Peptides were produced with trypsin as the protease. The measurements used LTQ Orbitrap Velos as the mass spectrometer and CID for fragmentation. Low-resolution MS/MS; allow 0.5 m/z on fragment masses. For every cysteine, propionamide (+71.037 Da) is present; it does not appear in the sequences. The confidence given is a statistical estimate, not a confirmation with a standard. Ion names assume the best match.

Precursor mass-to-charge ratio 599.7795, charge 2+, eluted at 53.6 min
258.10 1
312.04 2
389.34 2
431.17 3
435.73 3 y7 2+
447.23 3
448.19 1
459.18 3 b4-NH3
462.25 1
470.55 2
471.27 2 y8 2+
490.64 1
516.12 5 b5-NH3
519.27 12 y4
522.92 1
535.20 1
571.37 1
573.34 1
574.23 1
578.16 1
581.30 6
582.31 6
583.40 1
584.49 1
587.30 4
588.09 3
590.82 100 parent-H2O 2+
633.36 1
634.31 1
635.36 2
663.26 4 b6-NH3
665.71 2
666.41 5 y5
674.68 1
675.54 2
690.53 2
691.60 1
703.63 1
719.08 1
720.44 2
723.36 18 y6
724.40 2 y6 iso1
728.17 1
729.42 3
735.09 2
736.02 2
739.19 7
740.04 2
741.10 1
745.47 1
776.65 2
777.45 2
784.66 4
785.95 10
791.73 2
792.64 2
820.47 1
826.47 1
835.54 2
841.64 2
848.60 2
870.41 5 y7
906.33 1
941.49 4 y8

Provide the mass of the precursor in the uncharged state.
Multiplying (m/z − 1.00728) by 2 gives a neutral mass of 1197.544 Da.

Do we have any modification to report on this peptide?
No, none to report.

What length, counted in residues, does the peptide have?
Peptide length = 10 residues.

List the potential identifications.
QEAFGFGWEK
Confidence: 99%